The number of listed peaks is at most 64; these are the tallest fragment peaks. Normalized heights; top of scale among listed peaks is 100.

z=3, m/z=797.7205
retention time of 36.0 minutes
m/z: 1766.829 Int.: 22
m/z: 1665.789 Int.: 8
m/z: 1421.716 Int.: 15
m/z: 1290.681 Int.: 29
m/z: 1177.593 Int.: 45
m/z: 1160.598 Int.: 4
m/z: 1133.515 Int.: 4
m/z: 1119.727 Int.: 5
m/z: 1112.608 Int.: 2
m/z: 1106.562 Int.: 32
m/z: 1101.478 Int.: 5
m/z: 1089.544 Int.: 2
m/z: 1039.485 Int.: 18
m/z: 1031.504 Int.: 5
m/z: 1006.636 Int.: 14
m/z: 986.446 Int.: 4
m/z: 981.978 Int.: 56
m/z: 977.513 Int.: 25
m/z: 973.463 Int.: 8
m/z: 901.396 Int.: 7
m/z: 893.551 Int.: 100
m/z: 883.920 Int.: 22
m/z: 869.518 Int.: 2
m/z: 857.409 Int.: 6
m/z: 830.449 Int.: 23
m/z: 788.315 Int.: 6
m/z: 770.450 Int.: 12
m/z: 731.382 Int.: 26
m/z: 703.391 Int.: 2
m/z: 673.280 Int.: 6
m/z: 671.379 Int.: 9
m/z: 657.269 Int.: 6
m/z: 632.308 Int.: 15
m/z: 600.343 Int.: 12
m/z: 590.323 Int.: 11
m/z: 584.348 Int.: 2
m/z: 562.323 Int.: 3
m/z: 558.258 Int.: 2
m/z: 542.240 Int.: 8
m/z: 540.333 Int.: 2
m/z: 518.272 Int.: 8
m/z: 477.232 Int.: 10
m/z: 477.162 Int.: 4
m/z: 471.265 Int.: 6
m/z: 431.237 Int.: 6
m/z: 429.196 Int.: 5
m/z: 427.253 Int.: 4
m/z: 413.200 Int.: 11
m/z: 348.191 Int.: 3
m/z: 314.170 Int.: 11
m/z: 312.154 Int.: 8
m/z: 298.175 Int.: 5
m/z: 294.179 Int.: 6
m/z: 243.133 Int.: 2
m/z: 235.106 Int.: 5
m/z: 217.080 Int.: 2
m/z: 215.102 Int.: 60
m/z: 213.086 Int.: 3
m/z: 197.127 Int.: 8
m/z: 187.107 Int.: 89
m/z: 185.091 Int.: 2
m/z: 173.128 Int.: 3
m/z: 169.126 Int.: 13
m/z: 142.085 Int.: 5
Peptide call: DVVDPVTDEMLAEFVVNSHFK, 99%
Modifications: none; Elemental formula: C107H163N25O35S; Precursor mass error: -2.8 ppm; Explained intensity: 69%; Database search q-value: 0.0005; Stretches of unproven order: D1-V2, P5-V6, D8-E9, F20-K21
Annotation:
187.107	a2
215.102	b2
981.978	y17(2+)
1177.593	y10
1106.562	y9
1290.681	y11
731.382	y6
977.513	y8
830.449	y7
883.920	y15(2+)
1766.829	y15
1039.485	y18(2+)
632.308	y5
1421.716	y12
314.170	b3
413.200	int DPVT
312.154	int VDP
518.272	y4
542.240	int PVTDE
1665.789	y14
197.127	int PV
973.463	y17-17(2+)
673.280	int PVTDEM
431.237	y3
294.179	y2
429.196	b4
298.175	int PVT
1101.478	b10
477.162	int TDEM
213.086	int DP
217.080	int TD
185.091	int DP-28
1089.544	y9-17

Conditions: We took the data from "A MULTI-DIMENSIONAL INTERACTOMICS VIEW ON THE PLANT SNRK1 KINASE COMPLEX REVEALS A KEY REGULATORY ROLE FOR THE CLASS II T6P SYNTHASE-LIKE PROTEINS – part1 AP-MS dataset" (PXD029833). The sample was obtained from Arabidopsis thaliana. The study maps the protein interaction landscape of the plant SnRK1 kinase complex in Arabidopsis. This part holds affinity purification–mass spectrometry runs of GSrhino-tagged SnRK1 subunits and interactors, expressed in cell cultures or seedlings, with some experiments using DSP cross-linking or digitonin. The protein sample was treated with trypsin for digestion.